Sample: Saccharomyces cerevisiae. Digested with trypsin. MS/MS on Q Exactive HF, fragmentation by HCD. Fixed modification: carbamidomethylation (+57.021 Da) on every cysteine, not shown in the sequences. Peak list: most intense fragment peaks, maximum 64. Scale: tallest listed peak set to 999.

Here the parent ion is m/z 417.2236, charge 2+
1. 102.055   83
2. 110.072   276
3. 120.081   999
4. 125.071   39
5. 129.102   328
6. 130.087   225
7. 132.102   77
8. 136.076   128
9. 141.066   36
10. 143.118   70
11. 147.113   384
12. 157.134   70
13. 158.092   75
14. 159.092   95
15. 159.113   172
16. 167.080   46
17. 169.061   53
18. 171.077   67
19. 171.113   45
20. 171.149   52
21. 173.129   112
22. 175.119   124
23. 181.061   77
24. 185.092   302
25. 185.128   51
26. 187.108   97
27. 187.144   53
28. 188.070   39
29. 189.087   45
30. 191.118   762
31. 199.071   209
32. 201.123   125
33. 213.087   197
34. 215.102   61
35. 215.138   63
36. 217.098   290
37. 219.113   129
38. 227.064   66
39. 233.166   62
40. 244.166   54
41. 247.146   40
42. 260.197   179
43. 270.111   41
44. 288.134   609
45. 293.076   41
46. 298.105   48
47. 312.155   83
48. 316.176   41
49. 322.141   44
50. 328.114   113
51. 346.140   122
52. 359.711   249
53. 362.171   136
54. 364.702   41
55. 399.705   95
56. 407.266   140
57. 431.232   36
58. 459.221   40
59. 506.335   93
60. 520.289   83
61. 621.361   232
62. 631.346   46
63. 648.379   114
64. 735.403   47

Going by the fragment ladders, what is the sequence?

The precursor sits at m/z 417.2236 with charge 2+, so the neutral mass is 832.433 Da.

The y ladder begins at 19.018 (water plus a proton) and is read from the C-terminus:
y1 147.113: +128.095 = K
y2 260.197: +113.084 = L/I
y3 407.266: +147.069 = F
y4 506.335: +99.069 = V
y5 621.361: +115.026 = D
From the final y ion to the full peptide (MH+): 212.08 = tentatively D + P, order unknown

The b series goes from the N-terminus, and its starting value is a proton (1.007):
b2 213.087: +212.080 = tentatively D + P, order unknown
b3 328.114: +115.027 = D

Putting the steps together: (212.080 Da)DVFLK. This is not a full sequence. L is written for L/I.

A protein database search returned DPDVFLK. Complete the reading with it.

Gap 212.080 -> DP (212.080)
Calculated mass 832.433 Da; observed 832.433 Da.

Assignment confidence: 0.99
Fragment ions: immonium F (120.081), y1-H2O (129.102), y1-NH3 (130.087), y1 (147.113), a2 (185.092), b2 (213.087), y2 (260.197), int(PDV) (312.155), b3 (328.114), y6^2 (359.711), int(DVF) (362.171), y3 (407.266), int(PDVF) (459.221), y4 (506.335), y5 (621.361)